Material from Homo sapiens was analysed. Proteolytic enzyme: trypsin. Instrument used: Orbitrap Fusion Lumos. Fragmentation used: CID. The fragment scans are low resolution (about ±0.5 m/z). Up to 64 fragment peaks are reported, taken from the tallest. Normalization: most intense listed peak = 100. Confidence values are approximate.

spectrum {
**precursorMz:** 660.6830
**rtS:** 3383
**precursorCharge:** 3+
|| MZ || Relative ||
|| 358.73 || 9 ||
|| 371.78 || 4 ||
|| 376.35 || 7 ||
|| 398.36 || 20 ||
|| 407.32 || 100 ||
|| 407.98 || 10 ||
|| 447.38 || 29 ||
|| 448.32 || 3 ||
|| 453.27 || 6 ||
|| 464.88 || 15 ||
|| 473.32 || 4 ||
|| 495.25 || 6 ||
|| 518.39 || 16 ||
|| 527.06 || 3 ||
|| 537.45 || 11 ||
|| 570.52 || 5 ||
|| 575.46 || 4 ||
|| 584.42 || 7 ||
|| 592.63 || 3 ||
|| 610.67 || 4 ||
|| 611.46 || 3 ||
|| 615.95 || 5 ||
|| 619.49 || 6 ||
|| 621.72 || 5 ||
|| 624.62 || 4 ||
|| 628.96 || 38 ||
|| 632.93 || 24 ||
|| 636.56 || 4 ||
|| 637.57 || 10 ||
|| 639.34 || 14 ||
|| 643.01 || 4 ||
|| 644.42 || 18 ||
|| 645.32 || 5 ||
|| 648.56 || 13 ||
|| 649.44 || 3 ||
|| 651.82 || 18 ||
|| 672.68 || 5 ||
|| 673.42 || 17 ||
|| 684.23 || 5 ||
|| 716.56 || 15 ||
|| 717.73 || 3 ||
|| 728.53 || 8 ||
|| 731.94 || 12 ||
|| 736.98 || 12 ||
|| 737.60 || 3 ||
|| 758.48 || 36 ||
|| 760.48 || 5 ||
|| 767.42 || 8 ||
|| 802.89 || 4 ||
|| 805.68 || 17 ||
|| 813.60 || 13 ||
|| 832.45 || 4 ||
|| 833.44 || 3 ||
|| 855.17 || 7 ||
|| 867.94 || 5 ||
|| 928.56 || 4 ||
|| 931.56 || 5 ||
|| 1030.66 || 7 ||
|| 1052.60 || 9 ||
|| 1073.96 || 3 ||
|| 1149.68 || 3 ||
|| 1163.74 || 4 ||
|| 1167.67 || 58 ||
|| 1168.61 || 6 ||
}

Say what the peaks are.
y2: 447.38
y3: 518.39
y4: 619.49
y5: 716.56
y5(2+): 358.73
y6: 813.60
y6(2+): 407.32
y7: 928.56
y7(2+): 464.88
b3: 473.32
b5: 673.42
b6: 760.48
b8: 1052.60
b9: 1167.67
b9(2+): 584.42
b10(2+): 632.93
b12(2+): 731.94
b13(2+): 767.42
b13-H2O(2+): 758.48
y2+i: 448.32
y5+i: 717.73
b9+i: 1168.61

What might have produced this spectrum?
1. [+229.1629]-GDATVSYEDPPTAK[+229.1629]A: secure